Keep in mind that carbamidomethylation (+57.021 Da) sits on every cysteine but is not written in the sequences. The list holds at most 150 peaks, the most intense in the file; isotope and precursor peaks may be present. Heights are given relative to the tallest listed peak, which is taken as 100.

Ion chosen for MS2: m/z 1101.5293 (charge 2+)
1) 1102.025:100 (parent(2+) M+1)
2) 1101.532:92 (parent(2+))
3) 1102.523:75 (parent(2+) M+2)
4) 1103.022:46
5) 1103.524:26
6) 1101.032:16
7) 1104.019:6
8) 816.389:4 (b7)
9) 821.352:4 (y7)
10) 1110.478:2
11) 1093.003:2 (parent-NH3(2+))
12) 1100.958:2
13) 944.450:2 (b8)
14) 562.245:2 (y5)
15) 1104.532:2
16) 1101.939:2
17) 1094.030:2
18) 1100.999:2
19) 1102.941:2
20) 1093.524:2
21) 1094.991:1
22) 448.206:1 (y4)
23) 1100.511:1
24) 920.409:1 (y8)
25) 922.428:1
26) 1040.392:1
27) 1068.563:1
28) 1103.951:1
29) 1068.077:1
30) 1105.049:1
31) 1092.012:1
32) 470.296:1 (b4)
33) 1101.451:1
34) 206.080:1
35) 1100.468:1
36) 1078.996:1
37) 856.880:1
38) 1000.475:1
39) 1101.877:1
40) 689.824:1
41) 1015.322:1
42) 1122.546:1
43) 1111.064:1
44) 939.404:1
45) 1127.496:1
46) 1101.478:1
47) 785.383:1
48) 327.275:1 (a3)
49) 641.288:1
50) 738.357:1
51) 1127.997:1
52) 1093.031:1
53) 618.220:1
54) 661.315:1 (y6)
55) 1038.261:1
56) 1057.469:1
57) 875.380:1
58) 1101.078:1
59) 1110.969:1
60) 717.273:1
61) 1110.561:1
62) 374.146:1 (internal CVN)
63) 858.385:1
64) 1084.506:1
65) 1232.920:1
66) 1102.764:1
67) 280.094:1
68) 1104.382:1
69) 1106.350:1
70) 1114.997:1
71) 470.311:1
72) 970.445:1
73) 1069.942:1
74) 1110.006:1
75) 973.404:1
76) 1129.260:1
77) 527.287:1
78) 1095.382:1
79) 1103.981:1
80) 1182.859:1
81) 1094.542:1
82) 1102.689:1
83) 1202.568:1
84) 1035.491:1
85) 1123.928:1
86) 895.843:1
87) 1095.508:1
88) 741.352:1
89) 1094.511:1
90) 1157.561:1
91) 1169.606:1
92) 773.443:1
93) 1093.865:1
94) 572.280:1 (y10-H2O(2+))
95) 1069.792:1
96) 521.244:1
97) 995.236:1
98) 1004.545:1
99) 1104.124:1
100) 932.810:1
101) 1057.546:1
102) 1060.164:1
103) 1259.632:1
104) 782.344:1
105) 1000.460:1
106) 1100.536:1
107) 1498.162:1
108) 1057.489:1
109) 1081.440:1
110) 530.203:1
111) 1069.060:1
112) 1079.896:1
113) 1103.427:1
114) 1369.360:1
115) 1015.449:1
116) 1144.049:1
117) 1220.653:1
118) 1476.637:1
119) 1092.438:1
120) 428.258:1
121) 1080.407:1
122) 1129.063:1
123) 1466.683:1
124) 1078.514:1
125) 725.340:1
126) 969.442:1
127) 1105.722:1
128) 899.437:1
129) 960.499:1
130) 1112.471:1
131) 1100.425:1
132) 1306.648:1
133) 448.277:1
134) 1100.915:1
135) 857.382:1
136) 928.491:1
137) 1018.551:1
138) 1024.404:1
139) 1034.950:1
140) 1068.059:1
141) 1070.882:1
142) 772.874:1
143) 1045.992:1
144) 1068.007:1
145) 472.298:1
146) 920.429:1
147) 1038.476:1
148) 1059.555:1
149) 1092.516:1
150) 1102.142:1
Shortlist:
- LKIDGECQPQIVCVNEDGK - 0.90
PTMs: only the fixed ones; Error: -0.7 ppm; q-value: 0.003; Source protein: K Homology domain-containing protein (EDS130_LOCUS21476, A0A814FEY1); Protein positions: 131-149; Observed mass: 2201.044 Da; Stretches of unproven order: L1-D4, G5-C7, P9-I11, E16-K19

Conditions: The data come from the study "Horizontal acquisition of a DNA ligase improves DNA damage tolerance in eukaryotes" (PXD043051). Origin (species): Adineta vaga. Experimental condition: material: whole animal soluble protein extract. For digestion, trypsin was used. Mass spectrometer used: timsTOF Pro.